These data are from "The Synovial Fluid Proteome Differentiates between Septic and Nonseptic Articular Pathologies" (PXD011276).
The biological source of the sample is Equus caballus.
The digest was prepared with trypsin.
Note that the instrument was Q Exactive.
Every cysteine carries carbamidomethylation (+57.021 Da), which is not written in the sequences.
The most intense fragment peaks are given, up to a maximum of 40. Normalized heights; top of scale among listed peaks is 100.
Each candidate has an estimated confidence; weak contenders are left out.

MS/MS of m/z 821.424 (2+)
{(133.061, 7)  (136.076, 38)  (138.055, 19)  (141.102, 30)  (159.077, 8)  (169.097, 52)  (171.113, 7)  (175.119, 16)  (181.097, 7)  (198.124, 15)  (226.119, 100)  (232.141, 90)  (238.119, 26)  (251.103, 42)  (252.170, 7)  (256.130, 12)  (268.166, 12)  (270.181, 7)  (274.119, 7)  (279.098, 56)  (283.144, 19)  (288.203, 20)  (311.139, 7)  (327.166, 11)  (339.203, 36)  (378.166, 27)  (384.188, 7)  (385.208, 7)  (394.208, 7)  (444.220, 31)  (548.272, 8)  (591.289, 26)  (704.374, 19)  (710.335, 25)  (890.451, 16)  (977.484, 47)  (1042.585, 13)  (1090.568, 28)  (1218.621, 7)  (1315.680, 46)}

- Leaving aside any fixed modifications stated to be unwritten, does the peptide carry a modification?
  Modifications to report: none.

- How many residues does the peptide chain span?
  Length: 15 residues.

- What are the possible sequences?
  GTPAPQISWIFPDGR
Confidence: 99%

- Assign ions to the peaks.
  159.08 [b2]; 175.12 [y1]; 232.14 [y2]; 238.12 [b3-H2O]; 256.13 [b3]; 327.17 [b4]; 339.20 [int. PQI]; 394.21 [int. PAPQ]; 444.22 [y4]; 591.29 [y5]; 704.37 [y6]; 890.45 [y7]; 977.48 [y8]; 1090.57 [y9]; 1218.62 [y10]; 1315.68 [y11]

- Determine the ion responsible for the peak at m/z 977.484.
  That's y8 at m/z 977.484, in other words the last 8 residues (SWIFPDGR), charge 1+.

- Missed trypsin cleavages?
  No.

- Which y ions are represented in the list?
  y1, y2, y4, y5, y6, y7, y8, y9, y10 and y11.

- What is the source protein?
  Matrix remodeling associated 5 (MXRA5, F6PJV0), residues 1999 to 2013.